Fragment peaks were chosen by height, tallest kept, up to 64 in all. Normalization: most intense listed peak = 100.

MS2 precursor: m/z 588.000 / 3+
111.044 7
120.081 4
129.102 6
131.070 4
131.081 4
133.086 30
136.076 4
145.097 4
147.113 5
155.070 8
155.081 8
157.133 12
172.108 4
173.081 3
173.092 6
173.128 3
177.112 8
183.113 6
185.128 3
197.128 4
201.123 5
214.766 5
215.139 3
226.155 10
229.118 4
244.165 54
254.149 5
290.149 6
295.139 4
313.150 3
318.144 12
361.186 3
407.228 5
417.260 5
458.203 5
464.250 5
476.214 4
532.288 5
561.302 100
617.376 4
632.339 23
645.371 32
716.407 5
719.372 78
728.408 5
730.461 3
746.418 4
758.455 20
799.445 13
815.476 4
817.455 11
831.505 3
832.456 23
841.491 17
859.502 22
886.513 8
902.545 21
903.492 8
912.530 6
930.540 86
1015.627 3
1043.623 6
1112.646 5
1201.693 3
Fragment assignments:
120.081,imm F
129.102,y(1)-H2O+
136.076,imm Y
145.097,int. TA-CO
147.113,y(1)+
155.081,int. PG
157.133,int. AI-CO
173.092,int. TA
173.128,int. IS-CO
183.113,int. IS-H2O
185.128,int. AI
197.128,int. IT-H2O
201.123,int. IS
215.139,int. IT
226.155,y(2)-H2O+
229.118,int. VE
244.165,y(2)+
313.150,int. SAPG
318.144,int. PGY
407.228,y(3)+
417.260,b(3)+
464.250,y(4)+
532.288,int. FRVE
561.302,y(5)+
617.376,a(5)+
632.339,y(6)+
645.371,b(5)+
719.372,y(7)+
730.461,a(6)+
758.455,b(6)+
799.445,b(15)-H2O++
831.505,a(7)+
832.456,y(8)+
841.491,b(7)-H2O+
859.502,b(7)+
902.545,a(8)+
903.492,y(9)+
912.530,b(8)-H2O+
930.540,b(8)+
1015.627,a(9)+
1043.623,b(9)+
1112.646,b(10)-H2O+
1201.693,b(11)+
Match: LFRVEITAISAPGYPK - near certain
Modifications: none; Elemental formula: C83H132N20O22; Theoretical neutral mass: 1760.9825 Da; Intensity explained: 83%; Bonds covered: 12 of 15; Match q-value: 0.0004; Protein: Phycobilisome 32.1 kDa linker polypeptide, phycocyanin-associated, rod 1 (cpcC1, P73203); Residues: 238-253; Species: Synechocystis sp.; Stretches of unproven order: L1-R3, V4-E5

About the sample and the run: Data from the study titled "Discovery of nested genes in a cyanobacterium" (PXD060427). The material is from Synechocystis sp. PCC 6803. The study combined ribosome profiling and deep proteomics to identify nested genes in the cyanobacterium Synechocystis sp. PCC 6803. FLAG-tagged proteins, including nested-gene products and their host-gene products, with sfGFP-FLAG as control, were expressed from a rhamnose-inducible plasmid and subjected to anti-FLAG co-immunoprecipitation in triplicate. The sample: strain: PCC 6803 wild type; material: cells; genotype: wild type carrying rhamnose-inducible FLAG-tagged protein plasmid; medium: CD medium, high-density cultivation; time: 24 h after rhamnose induction; extract: anti-FLAG co-immunoprecipitation eluate. Cleavage enzyme: trypsin. Run on Q Exactive HF. Charge deconvolution was applied to those fragments whose charge was readable.